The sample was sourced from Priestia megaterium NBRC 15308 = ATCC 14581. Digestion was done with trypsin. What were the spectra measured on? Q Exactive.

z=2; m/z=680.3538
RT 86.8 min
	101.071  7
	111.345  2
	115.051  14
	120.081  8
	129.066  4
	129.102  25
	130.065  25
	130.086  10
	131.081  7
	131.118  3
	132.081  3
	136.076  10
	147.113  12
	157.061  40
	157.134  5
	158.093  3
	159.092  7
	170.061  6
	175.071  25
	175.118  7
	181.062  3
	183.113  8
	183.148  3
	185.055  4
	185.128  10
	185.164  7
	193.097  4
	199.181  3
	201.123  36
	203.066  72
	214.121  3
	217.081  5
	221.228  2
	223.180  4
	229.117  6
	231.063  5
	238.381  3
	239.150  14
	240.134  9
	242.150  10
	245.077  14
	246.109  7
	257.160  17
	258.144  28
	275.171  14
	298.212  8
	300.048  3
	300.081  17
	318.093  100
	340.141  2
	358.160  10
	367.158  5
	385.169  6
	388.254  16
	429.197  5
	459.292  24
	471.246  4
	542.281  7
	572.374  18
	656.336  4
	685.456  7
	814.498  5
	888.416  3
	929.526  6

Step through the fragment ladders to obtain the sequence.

The precursor at m/z 680.3538, charge 2+, has a neutral mass of 1358.693 Da.

Beginning at water plus a proton (19.018), read the y ions from the C-terminus:
y1 147.113: +128.095 = K
y2 275.171: +128.058 = Q
y3 388.254: +113.083 = L/I
y4 459.292: +71.038 = A
y5 572.374: +113.082 = L/I
y6 685.456: +113.082 = L/I
y7 814.498: +129.042 = E
y8 929.526: +115.028 = D
Between the last y ion and the whole peptide (MH+): 430.17 = an open gap

b fragments, read from the N-terminus, starting with one proton (1.007):
b2 203.066: +202.059 = a gap (could be A + M, or C + V, or D + S, in either order)
b3 318.093: +115.027 = D

From b 318.093, y 929.526 and the neutral mass: 113.09 = L/I

Reading, N- to C-terminus: {202.059}DLDELLALQK (unresolved stretches are given as masses). Any L could be I.

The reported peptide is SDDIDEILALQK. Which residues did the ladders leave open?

- SD: calculated 202.059, observed 202.059
The peptide's calculated mass is 1358.693 Da.

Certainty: 0.99
Annotation: 101.071 is imm Q; 129.102 is y1-H2O; 130.086 is y1-NH3; 147.113 is y1; 157.134 is int(LA-CO); 175.071 is a2; 185.055 is b2-H2O; 185.128 is int(LA); 201.123 is int(DI-CO); 203.066 is b2; 217.081 is int(DE-CO); 229.117 is int(DI); 231.063 is int(DD); 242.150 is int(LQ); 245.077 is int(DE); 257.160 is y2-H2O; 258.144 is y2-NH3; 275.171 is y2; 298.212 is int(ILA); 300.081 is b3-H2O; 318.093 is b3; 358.160 is int(IDE); 388.254 is y3; 459.292 is y4; 471.246 is int(IDEI); 572.374 is y5; 685.456 is y6; 814.498 is y7; 929.526 is y8